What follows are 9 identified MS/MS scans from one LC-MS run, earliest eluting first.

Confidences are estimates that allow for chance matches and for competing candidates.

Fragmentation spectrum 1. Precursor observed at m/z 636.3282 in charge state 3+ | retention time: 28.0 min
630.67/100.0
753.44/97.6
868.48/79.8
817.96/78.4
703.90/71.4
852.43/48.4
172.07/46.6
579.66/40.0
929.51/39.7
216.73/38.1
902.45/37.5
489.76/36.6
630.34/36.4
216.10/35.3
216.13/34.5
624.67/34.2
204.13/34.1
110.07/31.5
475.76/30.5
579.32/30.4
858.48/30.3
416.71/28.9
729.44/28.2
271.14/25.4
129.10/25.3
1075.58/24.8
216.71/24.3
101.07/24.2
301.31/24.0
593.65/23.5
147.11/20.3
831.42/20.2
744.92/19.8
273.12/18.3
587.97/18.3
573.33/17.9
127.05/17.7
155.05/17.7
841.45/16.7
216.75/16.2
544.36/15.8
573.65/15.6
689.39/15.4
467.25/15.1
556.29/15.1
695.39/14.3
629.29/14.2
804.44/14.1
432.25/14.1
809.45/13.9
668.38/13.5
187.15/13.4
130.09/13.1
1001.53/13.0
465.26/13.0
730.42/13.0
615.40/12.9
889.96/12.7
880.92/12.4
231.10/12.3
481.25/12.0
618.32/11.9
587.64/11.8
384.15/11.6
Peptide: TLLRHGANPDLRDEDGK, probability 90%
Cleavages seen: 4 of 16; Observed mass: 1905.963 Da; Order not shown by the fragments: T1-N8, P9-D10, L11-D15
Peak annotations:
* 110.07 = Imm-H
* 129.10 = y1-H2O
* 130.09 = y1-NH3
* 147.11 = y1
* 187.15 = a2
* 204.13 = y2
* 416.71 = y7^2+
* 432.25 = b8^2+
* 852.43 = b15^2+
Likely co-fragmented peptide: GNTEVARIHAENAIRQK/3 at m/z 636.35, with b2 172.07, b3 273.12, y4 544.36, y5 615.40, y6 729.44, b8 841.45, y7 858.48, y8 929.51

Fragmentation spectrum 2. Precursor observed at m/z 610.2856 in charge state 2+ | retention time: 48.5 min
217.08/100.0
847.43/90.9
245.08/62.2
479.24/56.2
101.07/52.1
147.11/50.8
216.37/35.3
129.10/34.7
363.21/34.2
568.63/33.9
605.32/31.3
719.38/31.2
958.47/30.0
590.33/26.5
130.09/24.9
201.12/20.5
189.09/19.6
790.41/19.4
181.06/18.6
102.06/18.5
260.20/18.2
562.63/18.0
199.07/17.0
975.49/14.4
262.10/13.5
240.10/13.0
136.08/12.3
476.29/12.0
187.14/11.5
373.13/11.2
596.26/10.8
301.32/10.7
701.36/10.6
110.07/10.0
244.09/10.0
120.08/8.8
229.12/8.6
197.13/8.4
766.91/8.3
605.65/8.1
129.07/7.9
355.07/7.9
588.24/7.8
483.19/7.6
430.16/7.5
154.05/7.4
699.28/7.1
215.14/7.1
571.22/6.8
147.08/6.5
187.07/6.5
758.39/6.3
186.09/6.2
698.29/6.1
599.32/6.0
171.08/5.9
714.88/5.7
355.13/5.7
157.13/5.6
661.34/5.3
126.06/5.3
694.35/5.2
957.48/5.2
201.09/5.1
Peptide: DEQGAENLCIK, probability 99%
Cleavages seen: 9 of 10; Observed mass: 1218.557 Da; Order not shown by the fragments: D1-E2
Peak annotations:
* 101.07 = Imm-Q
* 102.06 = Imm-E
* 129.07 = internal GA
* 129.10 = y1-H2O
* 130.09 = y1-NH3
* 147.11 = y1
* 186.09 = internal QG
* 201.09 = internal AE
* 217.08 = a2
* 244.09 = internal EN
* 245.08 = b2
* 260.20 = y2
* 355.13 = b3-H2O
* 363.21 = y3
* 373.13 = b3
* 430.16 = b4
* 476.29 = y4
* 479.24 = y9-H2O^2+
* 483.19 = b5-H2O
* 590.33 = y5
* 701.36 = y6-H2O
* 719.38 = y6
* 790.41 = y7
* 847.43 = y8
* 957.48 = y9-H2O
* 958.47 = y9-NH3
* 975.49 = y9

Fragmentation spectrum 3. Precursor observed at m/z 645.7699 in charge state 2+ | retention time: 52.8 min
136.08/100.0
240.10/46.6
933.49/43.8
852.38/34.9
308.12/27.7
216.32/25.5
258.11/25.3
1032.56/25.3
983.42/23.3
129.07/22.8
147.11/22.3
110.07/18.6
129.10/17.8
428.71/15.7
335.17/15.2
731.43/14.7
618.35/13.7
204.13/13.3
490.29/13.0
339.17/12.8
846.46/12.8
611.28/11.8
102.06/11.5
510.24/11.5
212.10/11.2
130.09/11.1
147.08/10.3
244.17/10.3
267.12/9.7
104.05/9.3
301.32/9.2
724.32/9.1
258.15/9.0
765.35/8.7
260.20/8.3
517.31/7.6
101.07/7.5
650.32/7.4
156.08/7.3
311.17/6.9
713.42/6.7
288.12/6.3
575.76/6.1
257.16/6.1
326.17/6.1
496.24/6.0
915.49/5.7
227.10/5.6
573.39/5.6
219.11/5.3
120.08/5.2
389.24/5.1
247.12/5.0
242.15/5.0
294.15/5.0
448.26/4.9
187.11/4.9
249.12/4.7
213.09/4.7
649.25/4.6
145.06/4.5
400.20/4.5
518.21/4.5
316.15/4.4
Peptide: SGYMSDSDLMGK, probability 99%
Cleavages seen: 9 of 11; Observed mass: 1289.525 Da; Order not shown by the fragments: S1-G2, S7-D8
Peak annotations:
* 104.05 = Imm-M
* 129.10 = y1-H2O
* 130.09 = y1-NH3
* 136.08 = Imm-Y
* 145.06 = b2
* 147.11 = y1
* 187.11 = y2-NH3
* 204.13 = y2
* 308.12 = b3
* 316.15 = internal SDL
* 335.17 = y3
* 448.26 = y4
* 650.32 = y6
* 765.35 = y7
* 852.38 = y8
* 983.42 = y9

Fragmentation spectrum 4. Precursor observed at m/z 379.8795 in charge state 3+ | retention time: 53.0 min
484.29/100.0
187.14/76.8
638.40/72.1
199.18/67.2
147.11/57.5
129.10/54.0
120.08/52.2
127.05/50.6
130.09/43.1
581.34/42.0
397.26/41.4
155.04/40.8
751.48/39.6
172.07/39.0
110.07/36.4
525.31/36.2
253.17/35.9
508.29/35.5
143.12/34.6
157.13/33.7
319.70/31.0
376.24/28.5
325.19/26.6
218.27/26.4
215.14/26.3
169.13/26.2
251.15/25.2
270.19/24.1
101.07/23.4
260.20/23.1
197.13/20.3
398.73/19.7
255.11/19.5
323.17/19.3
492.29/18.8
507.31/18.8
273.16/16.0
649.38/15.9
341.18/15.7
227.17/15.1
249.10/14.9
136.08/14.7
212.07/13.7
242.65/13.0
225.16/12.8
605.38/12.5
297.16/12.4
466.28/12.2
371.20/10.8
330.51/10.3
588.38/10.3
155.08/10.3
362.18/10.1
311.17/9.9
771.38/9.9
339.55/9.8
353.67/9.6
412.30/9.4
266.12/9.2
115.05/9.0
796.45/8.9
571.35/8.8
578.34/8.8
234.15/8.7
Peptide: NNIFAQFRK, probability 90%
Cleavages seen: 4 of 8; Observed mass: 1136.617 Da; Order not shown by the fragments: N1-I3, Q6-R8
Peak annotations:
* 101.07 = Imm-Q
* 120.08 = Imm-F
* 129.10 = y1-H2O
* 130.09 = y1-NH3
* 147.11 = y1
* 212.07 = b2-NH3
* 325.19 = y5^2+
* 398.73 = y6^2+
* 578.34 = y4
* 649.38 = y5
* 796.45 = y6
Likely co-fragmented peptide: GNTLLLQHLK/3 at m/z 379.56, with b2 172.07, y2 260.20, y3 397.26, y4 525.31, y5 638.40, y6 751.48

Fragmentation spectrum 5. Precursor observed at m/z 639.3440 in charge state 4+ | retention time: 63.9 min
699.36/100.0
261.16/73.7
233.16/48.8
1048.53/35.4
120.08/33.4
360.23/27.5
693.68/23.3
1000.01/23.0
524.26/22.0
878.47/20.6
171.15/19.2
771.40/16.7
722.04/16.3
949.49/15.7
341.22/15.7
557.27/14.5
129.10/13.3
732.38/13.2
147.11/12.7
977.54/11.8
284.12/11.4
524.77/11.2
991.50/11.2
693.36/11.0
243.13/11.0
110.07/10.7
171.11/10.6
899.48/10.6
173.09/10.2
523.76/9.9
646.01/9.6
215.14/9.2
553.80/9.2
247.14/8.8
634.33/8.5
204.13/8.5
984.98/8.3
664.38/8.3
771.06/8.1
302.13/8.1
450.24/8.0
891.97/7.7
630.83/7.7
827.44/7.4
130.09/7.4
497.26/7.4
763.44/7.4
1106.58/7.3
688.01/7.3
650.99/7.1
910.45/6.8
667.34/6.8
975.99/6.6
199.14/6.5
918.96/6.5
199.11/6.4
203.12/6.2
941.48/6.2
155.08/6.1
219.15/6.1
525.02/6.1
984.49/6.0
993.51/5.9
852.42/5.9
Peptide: LFVVPTDESQARIPYARVNHNK, probability 90%
Cleavages seen: 7 of 21; Observed mass: 2553.347 Da; Order not shown by the fragments: L1-F2, E8-N21
Peak annotations:
* 110.07 = Imm-H
* 120.08 = Imm-F
* 129.10 = y1-H2O
* 130.09 = y1-NH3
* 147.11 = y1
* 171.11 = internal PT-CO
* 171.15 = internal VV-CO
* 199.11 = internal PT
* 199.14 = internal VV
* 219.15 = internal FV-CO
* 233.16 = a2
* 247.14 = internal FV
* 261.16 = b2
* 360.23 = b3
* 699.36 = y18^3+
* 732.38 = y19^3+
* 891.97 = y15^2+
* 949.49 = y16^2+
* 984.49 = y8-NH3
* 991.50 = y17-NH3^2+
* 1000.01 = y17^2+
* 1048.53 = y18^2+

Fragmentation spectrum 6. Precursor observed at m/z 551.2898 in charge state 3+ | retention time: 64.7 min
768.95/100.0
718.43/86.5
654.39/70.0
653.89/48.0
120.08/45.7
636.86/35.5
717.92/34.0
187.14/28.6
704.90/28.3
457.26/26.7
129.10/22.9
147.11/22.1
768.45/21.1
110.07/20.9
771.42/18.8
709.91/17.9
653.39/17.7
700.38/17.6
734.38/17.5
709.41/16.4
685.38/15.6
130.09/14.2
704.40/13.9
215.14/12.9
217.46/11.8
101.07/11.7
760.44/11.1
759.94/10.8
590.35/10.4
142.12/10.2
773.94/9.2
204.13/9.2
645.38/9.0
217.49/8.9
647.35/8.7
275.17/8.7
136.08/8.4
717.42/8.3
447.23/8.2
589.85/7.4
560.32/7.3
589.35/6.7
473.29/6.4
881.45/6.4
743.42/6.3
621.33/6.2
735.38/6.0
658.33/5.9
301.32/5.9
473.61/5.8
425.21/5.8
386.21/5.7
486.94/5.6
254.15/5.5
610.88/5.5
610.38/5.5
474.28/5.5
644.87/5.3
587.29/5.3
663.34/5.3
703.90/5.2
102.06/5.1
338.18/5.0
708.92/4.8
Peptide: LGRFPEAFSSIHYK, probability 99%
Cleavages seen: 9 of 13; Observed mass: 1650.848 Da; Order not shown by the fragments: L1-R3, P5-E6, H12-Y13
Peak annotations:
* 102.06 = Imm-E
* 110.07 = Imm-H
* 120.08 = Imm-F
* 129.10 = y1-H2O
* 130.09 = y1-NH3
* 136.08 = Imm-Y
* 147.11 = y1
* 338.18 = internal SIH
* 386.21 = b7^2+
* 425.21 = internal SSIH
* 447.23 = y3
* 457.26 = b4-NH3
* 474.28 = b4
* 560.32 = y4
* 647.35 = y5
* 663.34 = y11^2+
* 700.38 = b6
* 734.38 = y6
* 743.42 = a7
* 771.42 = b7
* 881.45 = y7

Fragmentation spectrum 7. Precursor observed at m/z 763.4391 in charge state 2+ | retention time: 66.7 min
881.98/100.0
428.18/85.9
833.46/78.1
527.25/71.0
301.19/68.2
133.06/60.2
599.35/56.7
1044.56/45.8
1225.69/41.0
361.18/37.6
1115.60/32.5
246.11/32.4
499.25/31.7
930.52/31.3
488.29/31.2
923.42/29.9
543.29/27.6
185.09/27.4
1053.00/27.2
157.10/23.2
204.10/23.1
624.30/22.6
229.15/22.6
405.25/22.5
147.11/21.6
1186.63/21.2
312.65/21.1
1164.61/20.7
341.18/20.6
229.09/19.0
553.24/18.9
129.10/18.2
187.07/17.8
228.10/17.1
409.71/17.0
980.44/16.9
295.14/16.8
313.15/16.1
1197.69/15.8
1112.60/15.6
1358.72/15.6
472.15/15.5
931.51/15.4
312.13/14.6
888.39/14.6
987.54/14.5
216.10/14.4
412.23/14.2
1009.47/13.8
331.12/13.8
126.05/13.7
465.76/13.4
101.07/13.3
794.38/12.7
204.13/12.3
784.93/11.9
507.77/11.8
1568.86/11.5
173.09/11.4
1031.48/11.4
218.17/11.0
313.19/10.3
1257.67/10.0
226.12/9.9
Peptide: SNNLTDRIVVIPGK, probability 90%
Cleavages seen: 4 of 13; Observed mass: 1524.864 Da; Order not shown by the fragments: S1-V10
Peak annotations:
* 129.10 = y1-H2O
* 147.11 = y1
* 204.13 = y2
* 301.19 = y3
* 1112.60 = b10
* 1197.69 = a11
* 1225.69 = b11

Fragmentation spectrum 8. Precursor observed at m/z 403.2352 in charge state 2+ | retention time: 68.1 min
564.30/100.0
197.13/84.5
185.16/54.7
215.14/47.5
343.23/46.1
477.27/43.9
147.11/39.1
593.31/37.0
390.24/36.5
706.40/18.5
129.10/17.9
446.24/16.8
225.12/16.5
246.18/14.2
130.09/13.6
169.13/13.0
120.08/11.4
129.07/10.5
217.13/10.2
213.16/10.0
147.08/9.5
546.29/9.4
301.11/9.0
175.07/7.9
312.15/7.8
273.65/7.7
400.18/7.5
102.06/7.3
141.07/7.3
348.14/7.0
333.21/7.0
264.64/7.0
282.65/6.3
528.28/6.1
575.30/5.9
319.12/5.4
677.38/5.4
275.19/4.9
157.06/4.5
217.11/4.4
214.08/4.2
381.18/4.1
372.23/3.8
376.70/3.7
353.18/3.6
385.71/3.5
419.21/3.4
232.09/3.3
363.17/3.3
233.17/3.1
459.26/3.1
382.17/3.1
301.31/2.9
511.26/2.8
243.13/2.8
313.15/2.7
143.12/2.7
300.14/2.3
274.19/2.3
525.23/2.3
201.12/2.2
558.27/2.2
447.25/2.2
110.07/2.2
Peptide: VLFCPVK, probability 99%
Cleavages seen: 6 of 6; Observed mass: 804.456 Da; Order not shown by the fragments: none
Peak annotations:
* 120.08 = Imm-F
* 129.10 = y1-H2O
* 130.09 = y1-NH3
* 147.11 = y1
* 185.16 = a2
* 213.16 = b2
* 246.18 = y2
* 300.14 = internal CPV
* 343.23 = y3
* 348.14 = internal FCP
* 446.24 = y4
* 593.31 = y5
* 706.40 = y6

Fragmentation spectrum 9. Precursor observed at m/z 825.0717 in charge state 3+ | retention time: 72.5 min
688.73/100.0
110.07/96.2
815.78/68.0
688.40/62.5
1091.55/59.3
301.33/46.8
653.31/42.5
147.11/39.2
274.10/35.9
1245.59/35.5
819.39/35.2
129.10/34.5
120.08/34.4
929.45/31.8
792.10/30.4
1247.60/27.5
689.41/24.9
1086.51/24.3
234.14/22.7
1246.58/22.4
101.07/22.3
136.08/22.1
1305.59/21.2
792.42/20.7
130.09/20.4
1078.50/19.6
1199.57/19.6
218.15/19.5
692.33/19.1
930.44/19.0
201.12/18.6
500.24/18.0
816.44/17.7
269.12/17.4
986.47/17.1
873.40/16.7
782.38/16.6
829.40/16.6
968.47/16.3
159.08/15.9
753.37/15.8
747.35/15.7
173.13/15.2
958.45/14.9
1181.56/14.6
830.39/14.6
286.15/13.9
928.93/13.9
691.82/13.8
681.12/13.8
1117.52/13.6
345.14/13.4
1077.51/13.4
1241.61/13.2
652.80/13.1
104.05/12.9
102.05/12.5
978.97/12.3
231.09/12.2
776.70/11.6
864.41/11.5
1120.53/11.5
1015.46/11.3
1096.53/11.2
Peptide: ERPTYPELMQHPFFTVHESK, probability 90%
Cleavages seen: 8 of 19; Observed mass: 2472.193 Da; Order not shown by the fragments: E1-R2, P3-E7, L8-M9, P12-V16, H17-E18
Peak annotations:
* 101.07 = Imm-Q
* 102.05 = a1
* 104.05 = Imm-M
* 110.07 = Imm-H
* 120.08 = Imm-F
* 129.10 = y1-H2O
* 130.09 = y1-NH3
* 136.08 = Imm-Y
* 147.11 = y1
* 234.14 = y2
* 269.12 = b2-NH3
* 286.15 = b2
* 500.24 = y4
* 691.82 = b11^2+
* 692.33 = b11^2+ M+1
* 819.39 = p-NH3^3+
* 829.40 = y7-H2O
* 830.39 = y7-NH3
* 873.40 = b7
* 928.93 = b15-H2O^2+
* 968.47 = b8-H2O
* 978.97 = b16-NH3^2+
* 986.47 = y16-H2O^2+
* 1091.55 = y9
* 1117.52 = b9
* 1120.53 = b18^2+
* 1245.59 = b10

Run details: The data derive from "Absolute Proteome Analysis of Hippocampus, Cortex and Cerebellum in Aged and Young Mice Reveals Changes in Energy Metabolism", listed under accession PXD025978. The sample comes from Mus musculus. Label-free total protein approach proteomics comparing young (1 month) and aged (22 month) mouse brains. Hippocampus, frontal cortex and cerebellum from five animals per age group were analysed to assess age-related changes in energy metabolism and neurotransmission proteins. Experimental condition: strain: C57BL/10J; extract: SDS lysate, MED FASP LysC and trypsin digest. Enzyme: trypsin. Spectra were acquired by HCD fragmentation; the instrument was Q Exactive HF.